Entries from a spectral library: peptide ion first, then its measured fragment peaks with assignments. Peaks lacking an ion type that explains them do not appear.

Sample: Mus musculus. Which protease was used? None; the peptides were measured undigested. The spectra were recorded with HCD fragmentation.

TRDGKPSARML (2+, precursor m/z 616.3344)
241.130, 0.32 = b_2-NH3
258.156, 0.29 = b_2
356.157, 0.08 = b_3-NH3
373.184, 0.53 = b_3
413.178, 0.09 = b_4-NH3
476.752, 0.12 = b_9-NH3²⁺
485.265, 0.50 = b_9²⁺
542.273, 0.10 = b_10-NH3²⁺
550.786, 0.16 = b_10²⁺
558.301, 0.14 = b_5
607.329, 0.56 = p-H2O²⁺
607.820, 1.00 = p-NH3²⁺
674.367, 0.42 = y_6
859.483, 0.38 = y_8
956.500, 0.08 = y_9-H2O
974.510, 0.29 = y_9
How sure: very strong, 99%

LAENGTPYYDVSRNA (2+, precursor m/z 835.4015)
102.056, 0.16 = Imm-E
136.076, 0.13 = Imm-Y
157.134, 0.11 = a_2
185.129, 0.23 = b_2
301.115, 0.10 = ENG internal
314.171, 0.09 = b_3
447.232, 0.09 = y_4
542.757, 0.08 = y_9²⁺
546.300, 0.13 = y_5
568.273, 0.08 = b_6-H2O
661.327, 0.10 = y_6
824.390, 0.11 = y_7
1084.507, 1.00 = y_9
1185.558, 0.10 = y_10
1242.572, 0.10 = y_11
1356.619, 0.08 = y_12
How sure: very strong, 99%

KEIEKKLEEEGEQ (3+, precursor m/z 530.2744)
101.072, 0.06 = Imm-Q
102.056, 0.21 = Imm-E
129.066, 0.05 = y_1-H2O
130.050, 1.00 = y_1-NH3
147.077, 0.97 = y_1
159.077, 0.04 = EG-CO internal
169.061, 0.03 = EG-H2O internal
187.072, 0.12 = EG internal
215.139, 0.06 = EI-CO internal
240.134, 0.19 = b_2-H2O
241.118, 0.07 = b_2-NH3
243.134, 0.07 = EI internal
258.109, 0.10 = y_2-H2O
258.145, 0.07 = b_2
259.093, 0.07 = y_2-NH3
315.130, 0.03 = y_3-H2O
316.114, 0.03 = y_3-NH3
353.219, 0.04 = b_3-H2O
371.229, 0.08 = b_3
482.262, 0.03 = b_4-H2O
499.798, 0.03 = b_8²⁺
500.272, 0.06 = b_4
564.319, 0.05 = b_9²⁺
619.835, 0.03 = b_10-H2O²⁺
628.367, 0.05 = b_5
628.841, 0.09 = b_10²⁺
648.347, 0.04 = b_11-H2O²⁺
657.352, 0.14 = b_11²⁺
712.868, 0.07 = b_12-H2O²⁺
721.873, 0.29 = b_12²⁺
1072.516, 0.03 = y_9-NH3
How sure: very strong, 99%